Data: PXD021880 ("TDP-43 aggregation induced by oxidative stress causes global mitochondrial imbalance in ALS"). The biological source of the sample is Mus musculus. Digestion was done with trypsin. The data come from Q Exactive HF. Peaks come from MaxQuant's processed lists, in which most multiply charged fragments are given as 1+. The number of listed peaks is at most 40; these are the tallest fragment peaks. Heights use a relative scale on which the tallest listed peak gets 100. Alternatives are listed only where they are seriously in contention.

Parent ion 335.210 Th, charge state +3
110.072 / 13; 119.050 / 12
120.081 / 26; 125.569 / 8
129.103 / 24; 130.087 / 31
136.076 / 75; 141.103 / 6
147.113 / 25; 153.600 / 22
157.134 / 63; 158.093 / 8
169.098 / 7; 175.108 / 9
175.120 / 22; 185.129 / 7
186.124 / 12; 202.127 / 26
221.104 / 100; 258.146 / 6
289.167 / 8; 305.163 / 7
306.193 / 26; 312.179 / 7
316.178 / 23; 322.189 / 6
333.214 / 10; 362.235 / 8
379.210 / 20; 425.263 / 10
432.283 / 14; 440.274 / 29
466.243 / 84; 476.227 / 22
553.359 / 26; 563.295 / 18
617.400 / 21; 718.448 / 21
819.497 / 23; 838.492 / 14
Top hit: AITTK[Carbamidomethyl]VSVK
How sure: 0.90
Molecular formula: C44H82N12O14
Matched intensity: 27%
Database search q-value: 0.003
What each peak is:
y1: 147.113
y3: 333.214
y4: 432.283
y5: 617.400
y6: 718.448
y7: 819.497
b2: 185.129
y1-H2O: 129.103
y1-NH3: 130.087
a2: 157.134